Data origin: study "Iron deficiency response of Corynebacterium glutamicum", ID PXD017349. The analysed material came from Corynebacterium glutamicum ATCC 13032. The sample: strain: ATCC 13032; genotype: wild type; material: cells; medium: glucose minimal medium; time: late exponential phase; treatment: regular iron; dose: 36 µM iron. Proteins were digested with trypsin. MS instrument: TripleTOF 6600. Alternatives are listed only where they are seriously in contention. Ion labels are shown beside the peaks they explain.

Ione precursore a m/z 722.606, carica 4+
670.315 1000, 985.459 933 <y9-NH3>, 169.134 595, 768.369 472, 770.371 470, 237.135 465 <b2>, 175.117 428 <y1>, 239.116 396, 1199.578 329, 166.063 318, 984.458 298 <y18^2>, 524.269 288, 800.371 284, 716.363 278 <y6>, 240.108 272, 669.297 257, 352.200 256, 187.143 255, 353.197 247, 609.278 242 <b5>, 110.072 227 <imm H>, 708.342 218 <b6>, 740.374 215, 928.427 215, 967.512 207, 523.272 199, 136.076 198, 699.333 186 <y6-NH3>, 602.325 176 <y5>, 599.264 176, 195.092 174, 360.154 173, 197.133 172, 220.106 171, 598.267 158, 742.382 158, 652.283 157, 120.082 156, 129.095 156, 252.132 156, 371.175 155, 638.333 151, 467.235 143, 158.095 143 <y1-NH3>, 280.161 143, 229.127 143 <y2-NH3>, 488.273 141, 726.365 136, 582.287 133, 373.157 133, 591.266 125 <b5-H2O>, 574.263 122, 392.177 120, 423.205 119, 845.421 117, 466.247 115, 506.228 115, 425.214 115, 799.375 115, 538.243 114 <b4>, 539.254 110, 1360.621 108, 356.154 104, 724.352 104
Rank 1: VHWDAVVIDEIHNATNAGTQNNELAR (0.90)
Modifications: none
Chemical formula: C123H191N39O42
Cleavages seen: 8 of 25
Species: Corynebacterium glutamicum
Residues the ladder does not order: V1-H2, W3-D4, V7-I8, D9-Q20, N22-A25
Likely interfering peptide: THLMDAVPVTLGQEFGGYAR/3 at m/z 721.36, with b3 352.200, b5 598.267, b6 669.297, b7 768.369, y7 799.375